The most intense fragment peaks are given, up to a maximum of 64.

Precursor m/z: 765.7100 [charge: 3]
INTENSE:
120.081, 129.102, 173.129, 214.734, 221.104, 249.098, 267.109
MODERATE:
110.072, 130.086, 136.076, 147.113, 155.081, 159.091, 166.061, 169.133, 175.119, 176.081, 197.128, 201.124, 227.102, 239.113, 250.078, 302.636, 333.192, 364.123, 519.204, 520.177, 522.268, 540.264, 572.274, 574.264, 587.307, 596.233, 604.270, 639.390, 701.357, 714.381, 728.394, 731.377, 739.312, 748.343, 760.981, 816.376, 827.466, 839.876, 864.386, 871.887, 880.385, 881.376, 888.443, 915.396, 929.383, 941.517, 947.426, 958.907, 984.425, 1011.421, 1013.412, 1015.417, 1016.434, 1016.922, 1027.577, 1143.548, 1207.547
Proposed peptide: SIKPVNFQSSPVMDNETVM(+15.99)R (0.85)
Modified residues: oxidation on M19 | Chemical formula: C97H159N27O33S2 | Precursor error: +2.0 ppm | Intensity explained: 24% | Cleavages seen: 7 of 19 | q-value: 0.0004 | Protein: glutamate synthase (ferredoxin) (LOC100827937, I1GRK9) | Location: 519-538 | Protein's organism: Brachypodium distachyon | Measured neutral mass: 2294.108 Da | Residues whose order the peaks leave open: S1-I2, K3-N6, F7-S10, P11-V12, D14-E16, T17-M19
Assigned peaks: imm F at 120.081 | a2 at 173.129 | y1 at 175.119 | b2 at 201.124 | y4 at 522.268 | y10-CH4SO 2+ at 572.274 | y10 2+ at 604.270 | b6 at 639.390 | y6-CH4SO at 701.357 | y7 at 880.385 | y8-CH4SO at 947.426 | y8 at 1011.421 | y10-CH4SO at 1143.548 | y10 at 1207.547

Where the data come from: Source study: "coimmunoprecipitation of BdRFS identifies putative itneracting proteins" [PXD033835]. The sample originates from Brachypodium distachyon. Recorded for this sample: material: leaf; health: healthy; extract: co-immunoprecipitation eluate, in-gel trypsin digest. The digest was prepared with trypsin. Spectra were recorded on Q Exactive HF using HCD fragmentation.